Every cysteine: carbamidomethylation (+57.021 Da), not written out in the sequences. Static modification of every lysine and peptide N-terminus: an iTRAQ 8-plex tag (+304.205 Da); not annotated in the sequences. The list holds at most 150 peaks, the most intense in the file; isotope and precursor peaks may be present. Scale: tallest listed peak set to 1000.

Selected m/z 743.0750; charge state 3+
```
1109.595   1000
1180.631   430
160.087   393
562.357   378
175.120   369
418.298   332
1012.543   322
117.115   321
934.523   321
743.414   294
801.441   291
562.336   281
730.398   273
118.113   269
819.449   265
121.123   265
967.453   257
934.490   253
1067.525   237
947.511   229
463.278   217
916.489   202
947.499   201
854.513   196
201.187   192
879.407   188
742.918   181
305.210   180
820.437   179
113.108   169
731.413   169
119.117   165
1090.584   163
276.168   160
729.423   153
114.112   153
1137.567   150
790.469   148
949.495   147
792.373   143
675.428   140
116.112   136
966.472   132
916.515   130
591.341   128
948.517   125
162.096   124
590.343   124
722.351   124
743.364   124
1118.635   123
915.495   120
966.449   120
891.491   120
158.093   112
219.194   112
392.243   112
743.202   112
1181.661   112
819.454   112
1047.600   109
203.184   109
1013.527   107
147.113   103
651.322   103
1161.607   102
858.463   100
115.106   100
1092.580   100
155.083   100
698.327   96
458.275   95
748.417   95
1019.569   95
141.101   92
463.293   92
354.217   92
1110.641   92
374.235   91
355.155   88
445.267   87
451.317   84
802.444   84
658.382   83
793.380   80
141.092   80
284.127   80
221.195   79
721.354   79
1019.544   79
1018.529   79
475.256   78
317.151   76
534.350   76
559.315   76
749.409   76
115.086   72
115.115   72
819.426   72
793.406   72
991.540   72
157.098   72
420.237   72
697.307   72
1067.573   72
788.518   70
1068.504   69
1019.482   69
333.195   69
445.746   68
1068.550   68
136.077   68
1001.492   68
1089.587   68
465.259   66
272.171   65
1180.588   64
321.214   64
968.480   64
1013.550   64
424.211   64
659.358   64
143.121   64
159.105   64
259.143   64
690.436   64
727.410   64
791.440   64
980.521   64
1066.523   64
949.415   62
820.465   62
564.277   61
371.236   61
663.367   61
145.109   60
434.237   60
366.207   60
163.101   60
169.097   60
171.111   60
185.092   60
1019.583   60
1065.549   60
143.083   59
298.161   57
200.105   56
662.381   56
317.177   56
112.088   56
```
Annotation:
175.12,y1 +R
371.24,y3 +PV
458.28,y4 +S
559.32,y5 +T
658.38,y6 +V
729.42,y7 +A
858.46,y8 +E
915.50,y9 +G
1012.54,y10 +P
1109.60,y11 +P
1180.63,y12 +A
392.24,b1 +S
463.28,b2 +A
562.36,b3 +V
675.43,b4 +L
790.47,b5 +D
934.52,b7 +SG
1047.60,b8 +L
1118.64,b9 +A
158.09,y1-NH3
354.22,y3-NH3
1092.58,y11-NH3
445.27,b2-H2O
916.52,b7-H2O
534.35,a3
112.09,imm. R-NH3
305.21,tag ion
113.11,tag reporter
114.11,tag reporter
115.11,tag reporter
115.12,tag reporter
116.11,tag reporter
117.12,tag reporter
118.11,tag reporter
119.12,tag reporter
1013.55,y10 M+1
Candidate: SAVLDSGLAPPGEAVTSPVR, probability 99%
Modified residues: only the fixed ones | Mass error: -5.9 ppm | Protein: MICAL-like protein 2 (Micall2, Q3TN34) | Species: Mus musculus | Stretches of unproven order: S6-G7, P18-V19

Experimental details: The sample was prepared from Mus musculus. Recorded for this sample: material: cultured fibroblast cells; time: 24 h treatment; medium: DMEM with 10% fetal bovine serum; mixed in run: normal NIH-3T3 and Ras-transformed NIH-3T3 cells treated with vehicle (DMSO), geldanamycin, PU-H71 or pochoxime A. Proteins were proteolysed with trypsin. Spectrometer: TripleTOF 5600.